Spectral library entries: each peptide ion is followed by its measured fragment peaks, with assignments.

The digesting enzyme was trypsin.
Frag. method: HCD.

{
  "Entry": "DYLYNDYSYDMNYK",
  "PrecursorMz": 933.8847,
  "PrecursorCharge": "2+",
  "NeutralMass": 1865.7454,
  "msms": [[169.134, 7], [197.129, 4], [213.087, 10], [230.078, 5, "ND internal"], [233.091, 4], [246.182, 5], [249.160, 16, "YL-CO internal"], [250.120, 4, "YN-CO internal"], [251.103, 100, "a2"], [277.156, 7, "YL internal"], [278.113, 7, "YN internal"], [279.098, 93, "b2"], [282.109, 4], [300.120, 8], [310.177, 10, "y2"], [312.156, 5], [366.133, 6, "DYS internal"], [383.157, 9], [392.183, 25, "b3"], [393.137, 12], [397.140, 3], [399.189, 4], [407.194, 6, "y3-NH3"], [424.220, 16, "y3"], [485.277, 4], [500.232, 4], [502.301, 7], [506.225, 5, "LYND internal"], [511.184, 4], [538.232, 3, "y4-NH3"], [555.261, 18, "y4"], [564.238, 4], [617.328, 5], [670.291, 11, "y5"], [671.285, 6], [693.276, 6], [787.433, 4], [792.339, 5], [824.308, 3], [833.348, 13, "y6"], [844.456, 21], [884.420, 7], [920.382, 22, "y7"], [923.379, 5], [943.526, 12], [1018.503, 3], [1074.563, 8], [1075.561, 13], [1076.578, 4], [1083.442, 15, "y8"], [1198.474, 13, "y9"], [1203.604, 6], [1204.619, 13], [1205.601, 5], [1295.496, 6], [1312.509, 23, "b10"], [1366.656, 5], [1367.657, 9], [1468.698, 4], [1475.578, 17, "y11"], [1555.742, 7], [1588.685, 3, "y12"], [1670.783, 8], [1671.761, 4]]
}
Chance of being right: 0.99

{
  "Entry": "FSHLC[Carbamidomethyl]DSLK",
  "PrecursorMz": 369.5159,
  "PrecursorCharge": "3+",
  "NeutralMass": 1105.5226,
  "msms": [[120.070, 3], [120.072, 2], [120.081, 100, "imm. F"], [129.103, 13, "y1-H2O"], [130.086, 12, "y1-NH3"], [133.043, 3, "imm. C(cam)"], [136.076, 4], [138.066, 1], [147.113, 14, "y1"], [167.092, 2], [173.129, 2], [175.120, 2], [190.948, 5], [197.103, 4, "SH-CO internal"], [208.073, 5], [212.934, 11], [212.957, 2], [223.154, 2, "HL-CO internal"], [225.099, 26, "SH internal"], [251.149, 1, "HL internal"], [260.196, 3, "y2"], [270.864, 4], [274.123, 2, "LC[Carbamidomethyl] internal"], [276.063, 1, "C[Carbamidomethyl]D internal"], [288.871, 7], [290.968, 1], [291.923, 2], [292.007, 2], [306.900, 2], [308.901, 2], [315.203, 2], [322.900, 2], [327.078, 3], [332.883, 20], [338.182, 5, "SHL internal"], [345.087, 2, "C[Carbamidomethyl]DS-H2O internal"], [347.229, 6, "y3"], [350.893, 23], [350.946, 2], [354.160, 3, "b3-H2O"], [355.157, 1], [363.099, 2, "C[Carbamidomethyl]DS internal"], [372.169, 3, "b3"], [436.719, 9, "y7²⁺"], [446.782, 1], [453.710, 2], [453.788, 2], [458.172, 2], [462.256, 4, "y4"], [476.179, 2, "LC[Carbamidomethyl]DS internal"], [480.236, 10, "y8²⁺"], [504.310, 1], [522.876, 1], [613.244, 3], [622.284, 7, "y5"], [682.253, 2], [700.279, 4], [735.371, 13, "y6"], [874.505, 1]]
}
Chance of being right: 0.99

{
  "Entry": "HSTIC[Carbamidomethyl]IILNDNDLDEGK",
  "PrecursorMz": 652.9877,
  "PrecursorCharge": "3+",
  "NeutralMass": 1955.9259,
  "msms": [[159.092, 42], [173.128, 16], [183.113, 15], [187.145, 20], [199.181, 41], [200.140, 27], [201.124, 28], [204.135, 26, "y2"], [212.104, 16], [215.140, 29], [226.119, 13], [227.176, 20], [228.135, 26], [229.119, 15], [230.116, 23], [240.136, 37], [258.145, 14], [268.167, 25], [297.193, 16], [300.135, 23, "b5²⁺"], [315.166, 21, "y3-H2O"], [333.179, 23, "y3"], [369.180, 16], [387.187, 18], [389.251, 18], [391.239, 35], [392.240, 60], [421.219, 15, "b4-H2O"], [439.230, 21, "b4"], [440.219, 14], [448.205, 24, "y4"], [500.278, 17], [508.255, 24], [518.299, 18], [532.310, 14], [561.282, 24, "y5"], [599.260, 81, "b5"], [621.340, 13], [631.382, 71], [676.314, 14, "y6"], [684.345, 20], [694.342, 19, "b6-H2O"], [712.348, 100, "b6"], [732.429, 15], [733.432, 32], [743.372, 18], [744.469, 63], [790.350, 13, "y7"], [825.432, 39, "b7"], [846.519, 18], [854.397, 17], [857.550, 22], [872.414, 15], [905.396, 29, "y8"], [906.437, 23], [960.540, 15], [961.546, 48], [971.586, 24], [1019.426, 59, "y9"], [1020.445, 20], [1074.599, 14], [1075.585, 14], [1099.526, 23], [1132.511, 34, "y10"]]
}
Chance of being right: 0.99

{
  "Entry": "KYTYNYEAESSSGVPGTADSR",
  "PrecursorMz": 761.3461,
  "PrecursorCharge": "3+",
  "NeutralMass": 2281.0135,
  "msms": [[157.061, 2], [175.120, 3, "y1"], [183.114, 3], [199.072, 2], [201.088, 4, "EA internal"], [201.124, 3], [214.084, 3], [226.084, 2], [244.094, 1], [250.120, 2, "YN-CO internal"], [262.152, 27, "y2"], [278.115, 1, "YN internal"], [283.104, 2], [288.122, 2, "AES internal"], [301.114, 2], [343.168, 4, "y7-H2O²⁺"], [352.173, 27, "y7²⁺"], [424.185, 2], [442.195, 4, "PGTAD internal"], [448.216, 2, "y4"], [481.717, 3, "b7²⁺"], [517.730, 2], [549.265, 4, "y5"], [581.753, 3, "b9²⁺"], [606.288, 11, "y6"], [650.784, 2], [651.279, 2], [653.292, 2, "b5-NH3"], [670.313, 3, "b5"], [685.316, 3], [685.807, 2], [686.312, 4, "y7-NH3"], [694.293, 2], [703.339, 100, "y7"], [722.809, 2], [723.329, 2], [802.403, 3, "y8"], [817.325, 2], [833.383, 3, "b6"], [834.366, 2], [857.380, 2], [859.423, 8, "y9"], [907.892, 4], [945.416, 2, "y18²⁺"], [946.461, 6, "y10"], [947.452, 2], [962.428, 7, "b7"], [964.925, 1], [1016.439, 2, "b8-NH3"], [1033.470, 10, "b8"], [1035.462, 2], [1120.509, 2], [1162.500, 8, "b9"], [1164.528, 2], [1231.530, 2, "b10-H2O"], [1249.541, 5, "b10"], [1462.608, 3, "b13-H2O"], [1463.606, 5, "b13-NH3"], [1480.656, 6], [1481.633, 6], [1551.708, 1], [1552.704, 2], [1579.664, 2], [1580.697, 2]]
}
Chance of being right: 0.99